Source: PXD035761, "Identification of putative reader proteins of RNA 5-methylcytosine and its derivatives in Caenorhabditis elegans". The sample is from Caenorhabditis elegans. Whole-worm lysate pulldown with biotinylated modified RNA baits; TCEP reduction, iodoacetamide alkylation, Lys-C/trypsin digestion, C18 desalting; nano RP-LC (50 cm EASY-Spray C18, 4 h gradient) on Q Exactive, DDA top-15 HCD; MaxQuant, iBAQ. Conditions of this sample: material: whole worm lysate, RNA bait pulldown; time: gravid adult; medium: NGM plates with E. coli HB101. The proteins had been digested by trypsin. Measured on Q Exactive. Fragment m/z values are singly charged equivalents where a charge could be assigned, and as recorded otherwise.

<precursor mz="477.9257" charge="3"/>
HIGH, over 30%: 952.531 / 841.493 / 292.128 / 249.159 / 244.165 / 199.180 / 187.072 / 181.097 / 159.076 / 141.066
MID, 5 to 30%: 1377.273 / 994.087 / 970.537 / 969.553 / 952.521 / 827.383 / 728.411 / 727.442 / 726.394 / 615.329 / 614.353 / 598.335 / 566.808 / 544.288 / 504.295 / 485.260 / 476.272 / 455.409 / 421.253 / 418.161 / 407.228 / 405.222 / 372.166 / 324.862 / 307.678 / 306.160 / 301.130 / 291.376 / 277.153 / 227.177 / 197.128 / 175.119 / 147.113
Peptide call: GEIYQLLAHYPK, 0.99
Mods: none
Formula: C68H102N16O18
Calculated monoisotopic mass: 1430.7558 Da
Precursor mass error: -0.4 ppm
Intensity explained: 41%
Cleavages seen: 10 of 11
Explained peaks:
147.11: y1
159.08: a2
187.07: b2
244.17: y2
372.17: int(AHY)
407.23: y3
421.25: y7++
544.29: y4
566.81: y9++
615.33: y5
728.41: y6
841.49: y7
952.52: y8-NH3
969.55: y8